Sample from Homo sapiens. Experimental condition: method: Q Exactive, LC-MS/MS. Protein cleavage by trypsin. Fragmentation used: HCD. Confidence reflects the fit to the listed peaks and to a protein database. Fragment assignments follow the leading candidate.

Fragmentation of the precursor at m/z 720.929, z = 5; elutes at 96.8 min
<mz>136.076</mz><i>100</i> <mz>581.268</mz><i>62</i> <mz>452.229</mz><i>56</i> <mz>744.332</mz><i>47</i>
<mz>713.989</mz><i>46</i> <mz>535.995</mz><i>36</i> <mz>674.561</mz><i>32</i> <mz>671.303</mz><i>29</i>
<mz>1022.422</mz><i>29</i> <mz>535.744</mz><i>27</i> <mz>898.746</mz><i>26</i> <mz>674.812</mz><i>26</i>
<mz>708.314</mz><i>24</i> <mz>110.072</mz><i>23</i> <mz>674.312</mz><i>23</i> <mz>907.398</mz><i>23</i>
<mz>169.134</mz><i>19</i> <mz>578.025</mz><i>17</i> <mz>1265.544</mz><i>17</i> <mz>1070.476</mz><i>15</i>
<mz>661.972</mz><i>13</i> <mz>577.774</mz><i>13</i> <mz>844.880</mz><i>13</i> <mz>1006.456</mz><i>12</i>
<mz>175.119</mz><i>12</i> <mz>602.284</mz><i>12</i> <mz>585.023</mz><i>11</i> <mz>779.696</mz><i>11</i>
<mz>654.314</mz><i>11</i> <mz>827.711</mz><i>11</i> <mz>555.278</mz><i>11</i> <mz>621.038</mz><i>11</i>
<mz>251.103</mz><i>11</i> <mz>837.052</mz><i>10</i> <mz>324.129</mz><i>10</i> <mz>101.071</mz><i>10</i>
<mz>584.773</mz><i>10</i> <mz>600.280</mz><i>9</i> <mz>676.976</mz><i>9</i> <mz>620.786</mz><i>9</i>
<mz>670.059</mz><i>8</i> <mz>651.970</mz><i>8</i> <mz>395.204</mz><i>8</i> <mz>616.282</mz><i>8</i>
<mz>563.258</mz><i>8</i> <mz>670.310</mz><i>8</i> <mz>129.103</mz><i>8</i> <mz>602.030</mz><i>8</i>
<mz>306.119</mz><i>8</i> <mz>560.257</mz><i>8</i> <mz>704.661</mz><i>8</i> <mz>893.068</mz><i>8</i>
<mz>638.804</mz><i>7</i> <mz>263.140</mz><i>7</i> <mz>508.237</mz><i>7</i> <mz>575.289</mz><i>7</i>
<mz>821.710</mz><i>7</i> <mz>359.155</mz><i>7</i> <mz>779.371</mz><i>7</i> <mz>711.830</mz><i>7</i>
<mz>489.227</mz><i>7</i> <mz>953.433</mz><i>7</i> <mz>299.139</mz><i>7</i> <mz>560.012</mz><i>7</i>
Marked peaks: 175.119: y1 | 395.204: y3 | 452.229: y4 | 581.268: y5 | 744.332: y6 | 907.398: y7 | 1022.422: y8 | 1265.544: y11 | 324.129: b3 | 844.880: b15 2+ | 1006.456: b17 2+ | 671.303: b17 3+ | 1070.476: b18 2+ | 713.989: b18 3+ | 898.746: b24 3+ | 563.258: y5-H2O | 306.119: b3-H2O | 359.155: int SGVD | 555.278: int PVSGVD | 101.071: imm. Q | 110.072: imm. H | 136.076: imm. Y
Best candidate: ADHQQQPHYASRPGDWHQPVSGVDYYEGGYR 0.90
PTMs: none
Calculated monoisotopic mass: 3599.5991 Da
Source protein: Protein transport protein Sec16B (SEC16B, Q96JE7)
Location: 64-94
Species: Homo sapiens
Neutral mass: 3599.609 Da